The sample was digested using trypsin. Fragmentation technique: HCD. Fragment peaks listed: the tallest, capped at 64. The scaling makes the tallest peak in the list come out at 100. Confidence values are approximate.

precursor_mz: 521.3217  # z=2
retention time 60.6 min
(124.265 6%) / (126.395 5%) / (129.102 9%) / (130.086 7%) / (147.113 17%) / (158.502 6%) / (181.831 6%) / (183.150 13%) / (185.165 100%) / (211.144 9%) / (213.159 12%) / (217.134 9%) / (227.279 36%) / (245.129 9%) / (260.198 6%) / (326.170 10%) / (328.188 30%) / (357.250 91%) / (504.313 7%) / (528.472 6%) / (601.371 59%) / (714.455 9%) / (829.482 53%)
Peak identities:
m/z 129.102: y1-H2O
m/z 130.086: y1-NH3
m/z 147.113: y1
m/z 183.150: IP-CO internal
m/z 185.165: a2
m/z 211.144: IP internal
m/z 213.159: b2
m/z 217.134: PF-CO internal
m/z 245.129: PF internal
m/z 260.198: y2
m/z 326.170: DIP internal
m/z 328.188: b3
m/z 357.250: y3
m/z 504.313: y4
m/z 601.371: y5
m/z 714.455: y6
m/z 829.482: y7
What it could be:
- VIDIPFPLK (very high, 99%)
Theoretical neutral mass: 1040.6270 Da | Explained intensity: 87% | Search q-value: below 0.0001 | Observed mass: 1040.629 Da